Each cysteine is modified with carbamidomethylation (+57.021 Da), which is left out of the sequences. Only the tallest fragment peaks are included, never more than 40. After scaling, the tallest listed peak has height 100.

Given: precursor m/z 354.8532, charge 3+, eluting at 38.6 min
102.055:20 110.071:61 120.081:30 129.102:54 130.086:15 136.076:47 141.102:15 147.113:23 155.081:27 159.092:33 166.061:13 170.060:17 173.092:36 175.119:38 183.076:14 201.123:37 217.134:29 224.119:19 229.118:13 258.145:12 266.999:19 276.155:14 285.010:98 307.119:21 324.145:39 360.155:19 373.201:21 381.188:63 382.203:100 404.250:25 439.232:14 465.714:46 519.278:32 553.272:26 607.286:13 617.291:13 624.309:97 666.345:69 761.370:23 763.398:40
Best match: VEAPFDKEK
Est. probability: 0.99
Alternatives: -
Molecular formula: C48H75N11O16
Error: -1.5 ppm
Intensity explained: 40%
Cleavages seen: 7 of 8
Neutral mass: 1061.538 Da
Identified fragments:
- 102.055: imm. E
- 120.081: imm. F
- 129.102: y1-H2O
- 130.086: y1-NH3
- 147.113: y1
- 201.123: a2
- 229.118: b2
- 258.145: y2-H2O
- 276.155: y2
- 360.155: int. PFD
- 373.201: y6-H2O^2+
- 382.203: y6^2+
- 404.250: y3
- 519.278: y4
- 617.291: int. PFDKE
- 666.345: y5
- 763.398: y6
Probably mixed in: IWHANTYR/3 at m/z 354.18, with y1 175.119, y3 439.232, y4 553.272, y5 624.309, y6 761.370

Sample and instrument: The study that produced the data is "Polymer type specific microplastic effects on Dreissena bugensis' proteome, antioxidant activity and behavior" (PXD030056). Material from Dreissena rostriformis bugensis was analysed. Digestion enzyme: trypsin. Tandem mass spectra were obtained on Q Exactive HF-X.